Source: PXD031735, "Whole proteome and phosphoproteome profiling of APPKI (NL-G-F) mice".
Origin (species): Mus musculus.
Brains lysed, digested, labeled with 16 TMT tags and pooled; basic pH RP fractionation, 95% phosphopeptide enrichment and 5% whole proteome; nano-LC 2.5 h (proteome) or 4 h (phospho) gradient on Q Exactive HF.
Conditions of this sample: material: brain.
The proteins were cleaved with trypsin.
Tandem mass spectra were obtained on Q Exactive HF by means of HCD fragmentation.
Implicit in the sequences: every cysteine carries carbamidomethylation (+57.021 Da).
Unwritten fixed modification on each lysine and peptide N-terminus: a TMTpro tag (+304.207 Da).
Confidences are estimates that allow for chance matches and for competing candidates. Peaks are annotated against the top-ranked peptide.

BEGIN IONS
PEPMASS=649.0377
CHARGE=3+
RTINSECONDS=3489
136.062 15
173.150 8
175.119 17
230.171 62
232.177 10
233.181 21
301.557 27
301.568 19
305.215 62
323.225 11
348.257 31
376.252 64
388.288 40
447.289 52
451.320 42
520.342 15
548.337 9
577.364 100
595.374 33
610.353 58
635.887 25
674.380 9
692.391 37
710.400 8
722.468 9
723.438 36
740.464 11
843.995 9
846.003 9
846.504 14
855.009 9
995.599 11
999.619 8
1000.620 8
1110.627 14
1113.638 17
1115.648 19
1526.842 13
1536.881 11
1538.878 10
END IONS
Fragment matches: tag ion (305.215), a1 (348.257), b1 (376.252), b2 (447.289), y1 (451.320), y2-H3PO4 (520.342), internal-KD (548.337), y3-H3PO4 (577.364), b3 (610.353), b6++ (635.887), y4-H3PO4 (692.391), b4 (723.438)
Possible peptides:
#1 AAYLKDGS[Phospho]K | high
Mods: phosphorylation on S8 | Molecular formula: C66[13C]21H145N14[15N]6O26P | Theoretical neutral mass: 1944.0903 Da | Precursor error: +0.5 ppm | Matched intensity: 54% | Bonds covered: 6 of 8 | Protein: Neural cell adhesion molecule 2 (Ncam2, O35136) | Residues: 758-766 | Taxon: Mus musculus | Neutral mass: 1944.091 Da